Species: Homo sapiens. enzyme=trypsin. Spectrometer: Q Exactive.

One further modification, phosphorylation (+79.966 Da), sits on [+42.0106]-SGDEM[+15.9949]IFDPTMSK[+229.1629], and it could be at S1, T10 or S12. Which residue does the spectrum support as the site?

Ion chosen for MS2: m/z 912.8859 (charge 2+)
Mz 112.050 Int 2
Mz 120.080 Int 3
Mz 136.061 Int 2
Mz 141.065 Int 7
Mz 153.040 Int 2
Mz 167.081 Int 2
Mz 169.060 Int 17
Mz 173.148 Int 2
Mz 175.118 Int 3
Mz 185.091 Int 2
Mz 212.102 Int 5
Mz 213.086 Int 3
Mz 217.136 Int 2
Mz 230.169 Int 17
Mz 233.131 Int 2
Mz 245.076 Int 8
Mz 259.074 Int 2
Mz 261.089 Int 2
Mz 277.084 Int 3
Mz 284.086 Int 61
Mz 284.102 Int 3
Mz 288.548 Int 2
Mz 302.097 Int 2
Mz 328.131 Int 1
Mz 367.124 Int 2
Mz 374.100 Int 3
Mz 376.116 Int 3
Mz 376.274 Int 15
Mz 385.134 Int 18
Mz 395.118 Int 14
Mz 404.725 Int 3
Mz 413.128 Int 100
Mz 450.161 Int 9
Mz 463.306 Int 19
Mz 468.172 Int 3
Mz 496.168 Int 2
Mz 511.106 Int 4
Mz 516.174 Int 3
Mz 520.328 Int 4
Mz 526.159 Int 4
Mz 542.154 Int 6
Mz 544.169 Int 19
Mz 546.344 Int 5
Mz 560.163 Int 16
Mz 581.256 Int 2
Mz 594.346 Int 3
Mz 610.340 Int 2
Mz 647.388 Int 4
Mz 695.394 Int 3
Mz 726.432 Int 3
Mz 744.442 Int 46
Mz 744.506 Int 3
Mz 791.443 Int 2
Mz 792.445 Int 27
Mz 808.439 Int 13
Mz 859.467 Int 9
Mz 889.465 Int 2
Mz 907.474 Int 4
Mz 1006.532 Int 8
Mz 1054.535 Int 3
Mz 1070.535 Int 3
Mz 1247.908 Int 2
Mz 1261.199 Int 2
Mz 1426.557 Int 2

The site is S1, that is, [+42.0106]-S[+79.9663]GDEM[+15.9949]IFDPTMSK[+229.1629]. b4 at 511.106, y5 at 792.445 and y6 at 907.474 will fit S1 but will not fit T10. The evidence from y2 at 463.306, y5 at 792.445 and y6 at 907.474 fits S1 and not S12.

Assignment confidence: very high
Interpreted peaks:
* 413.13 = b4-H3PO4
* 284.09 = b3-H3PO4
* 792.45 = y5
* 463.31 = y2
* 169.06 = b2-H3PO4
* 230.17 = whole tag
* 560.16 = b5-H3PO4
* 376.27 = y1
* 245.08 = internal DE
* 907.47 = y6
* 511.11 = b4
* 277.08 = internal EM[+15.9949]
* 594.35 = y3
* 120.08 = F immonium
* 1054.54 = y7
* 213.09 = internal DP
* 695.39 = y4
* 302.10 = internal GDE
* 259.07 = internal EM[+15.9949]-H2O
* 185.09 = internal DP-CO
* 889.47 = y6-H2O